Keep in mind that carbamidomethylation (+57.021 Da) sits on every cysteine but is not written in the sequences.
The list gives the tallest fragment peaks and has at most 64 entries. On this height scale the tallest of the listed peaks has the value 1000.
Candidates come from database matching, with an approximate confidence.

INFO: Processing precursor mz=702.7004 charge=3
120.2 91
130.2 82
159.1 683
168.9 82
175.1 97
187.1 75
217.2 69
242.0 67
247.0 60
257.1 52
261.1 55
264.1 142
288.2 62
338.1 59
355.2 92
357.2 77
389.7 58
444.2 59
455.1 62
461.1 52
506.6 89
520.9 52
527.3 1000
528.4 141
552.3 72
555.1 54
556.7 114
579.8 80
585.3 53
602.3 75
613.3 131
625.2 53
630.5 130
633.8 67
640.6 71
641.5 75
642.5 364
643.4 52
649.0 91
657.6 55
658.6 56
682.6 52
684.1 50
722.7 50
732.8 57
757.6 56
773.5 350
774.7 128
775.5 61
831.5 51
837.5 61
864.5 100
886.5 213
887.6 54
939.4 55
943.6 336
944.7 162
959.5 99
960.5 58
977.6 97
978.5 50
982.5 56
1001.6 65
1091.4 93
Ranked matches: {"QLLQFFEAWGLMDPAAIR": "secure, 99%"}
PTMs: none
Formula: C99H148N24O25S
Calculated monoisotopic mass: 2105.0768 Da
Intensity explained: 61%
Bonds covered: 10 of 17
Measured neutral mass: 2105.079 Da
Labelled peaks:
ion	m/z
y5	527.3
immonium W	159.1
y6	642.5
y7	773.5
y9	943.6
y8	886.5
y9 iso1	944.7
y5++	264.1
y5 iso1	528.4
b5-NH3	613.3
b5	630.5
y7 iso1	774.7
b8-H2O	959.5
b8	977.6
y1	175.1
b3	355.2
immonium F	120.2
y2	288.2
y8 iso1	887.6
y6 iso1	643.4
b8 iso1	978.5

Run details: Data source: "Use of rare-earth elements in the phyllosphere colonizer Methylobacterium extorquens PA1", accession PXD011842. The sample was obtained from Methylorubrum extorquens PA1. Cells lysed in 8 M urea by sonication, reduced with TCEP, alkylated with iodoacetamide, trypsin-digested, C18-desalted; nanoLC on a 50 cm EASY-Spray C18 column, Orbitrap Fusion DDA top-speed with HCD and ion-trap MS2. Sample details: strain: PA1; material: bacterial cells. Protein cleavage by trypsin. The instrument was Orbitrap Fusion, and the fragmentation method was HCD. Fragment tolerance: 0.5 m/z.